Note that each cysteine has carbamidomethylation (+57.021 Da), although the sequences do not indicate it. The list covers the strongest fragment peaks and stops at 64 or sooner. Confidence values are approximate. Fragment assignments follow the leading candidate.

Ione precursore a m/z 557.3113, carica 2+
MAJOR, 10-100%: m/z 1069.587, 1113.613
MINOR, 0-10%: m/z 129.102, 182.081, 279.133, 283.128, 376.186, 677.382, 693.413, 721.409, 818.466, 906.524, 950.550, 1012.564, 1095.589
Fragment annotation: {"y1+ +Y": 182.081, "y2+ +P": 279.133, "y3+ +P": 376.186, "y8+": 1012.564, "b6-NH3+": 721.409, "b7-NH3+": 818.466, "p+": 1113.613}
Proposed sequence: TPRRNIPPY
Match probability: 90%
PTMs: none
Formula: C50H80N16O13
Precursor mass error: -0.9 ppm
Matched intensity: 66%
Bond coverage: 4 of 8
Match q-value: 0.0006
Protein: X-ray repair cross-complementing protein 6 (XRCC6, P12956)
Position in protein: 401-409
Measured neutral mass: 1112.608 Da

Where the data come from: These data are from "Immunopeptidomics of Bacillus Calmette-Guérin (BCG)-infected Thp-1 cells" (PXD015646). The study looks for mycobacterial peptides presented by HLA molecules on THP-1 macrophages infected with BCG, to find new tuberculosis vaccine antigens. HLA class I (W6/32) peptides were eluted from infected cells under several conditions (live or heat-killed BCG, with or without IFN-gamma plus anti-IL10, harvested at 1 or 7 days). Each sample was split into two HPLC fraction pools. Conditions of this sample: organism: Homo sapiens infected with Mycobacterium bovis BCG; strain: THP-1; material: macrophage-like cells (PMA-differentiated); treatment: infection with BCG-GFP; extract: HLA class I-bound peptides (W6/32 immunoprecipitation); fraction: pooled even HPLC fractions. Protease treatment was omitted before the peptides were measured. Data were collected on Orbitrap Fusion Lumos.